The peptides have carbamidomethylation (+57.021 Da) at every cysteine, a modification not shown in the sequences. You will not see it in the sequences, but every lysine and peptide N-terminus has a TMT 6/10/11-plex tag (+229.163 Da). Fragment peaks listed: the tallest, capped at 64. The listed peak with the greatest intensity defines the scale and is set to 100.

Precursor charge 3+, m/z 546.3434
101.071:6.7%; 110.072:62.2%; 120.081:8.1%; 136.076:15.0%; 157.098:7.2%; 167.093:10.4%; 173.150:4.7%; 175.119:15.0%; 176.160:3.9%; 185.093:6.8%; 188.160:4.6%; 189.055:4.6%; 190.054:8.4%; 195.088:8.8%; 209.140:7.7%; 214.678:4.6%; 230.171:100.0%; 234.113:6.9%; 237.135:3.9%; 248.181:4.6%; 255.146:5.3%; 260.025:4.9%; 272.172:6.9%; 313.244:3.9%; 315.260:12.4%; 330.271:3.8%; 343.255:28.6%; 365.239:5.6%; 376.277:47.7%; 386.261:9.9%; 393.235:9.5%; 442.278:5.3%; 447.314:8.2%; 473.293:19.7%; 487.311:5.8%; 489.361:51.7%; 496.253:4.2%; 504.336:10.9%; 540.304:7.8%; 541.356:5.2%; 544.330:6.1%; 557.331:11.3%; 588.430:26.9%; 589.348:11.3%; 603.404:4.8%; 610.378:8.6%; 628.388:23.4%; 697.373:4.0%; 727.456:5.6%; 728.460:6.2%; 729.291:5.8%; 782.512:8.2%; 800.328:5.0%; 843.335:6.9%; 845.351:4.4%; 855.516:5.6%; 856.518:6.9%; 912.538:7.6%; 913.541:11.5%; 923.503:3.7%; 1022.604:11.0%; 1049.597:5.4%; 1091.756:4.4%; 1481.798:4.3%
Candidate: LPTSVQGHVLK - almost certain
Modifications: only the fixed ones; Formula: C69[13C]8H131N17[15N]2O19; Precursor mass error: +0.4 ppm; Matched intensity: 54%; Cleavages seen: 9 of 10; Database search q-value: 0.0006; Species: Homo sapiens
Fragment matches: 101.071 [immonium Q] | 110.072 [immonium H] | 230.171 [cleaved tag] | 315.260 [a1] | 343.255 [b1] | 376.277 [y1] | 489.361 [y2] | 541.356 [b3] | 588.430 [y3] | 610.378 [b4-H2O] | 628.388 [b4] | 727.456 [b5] | 782.512 [y5] | 855.516 [b6] | 912.538 [b7] | 1049.597 [b8]

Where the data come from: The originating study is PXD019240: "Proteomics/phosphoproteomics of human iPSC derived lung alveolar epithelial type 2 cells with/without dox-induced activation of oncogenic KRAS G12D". Sample organism: Homo sapiens. Human iPSC-derived alveolar epithelial type 2 cells (iAEC2s) engineered with a doxycycline-inducible oncogenic KRAS G12D cassette were used to model the earliest events of lung adenocarcinoma initiation. Dox-exposed and vehicle-exposed cells were compared by TMT-labelled deep proteomics and phosphoproteomics; all eight samples were pooled in one TMT set, so every run holds both conditions. The sample: strain: iPSC line with NKX2-1 GFP and SFTPC tdTomato reporters; material: iPSC-derived alveolar epithelial type 2 cells; genotype: doxycycline-inducible KRAS G12D in AAVS1; extract: whole proteome; tmt mix: doxycycline vs vehicle. Digest: trypsin. What were the spectra measured on? Q Exactive HF-X. Fragments with a clear isotope pattern were recalculated as singly charged ions.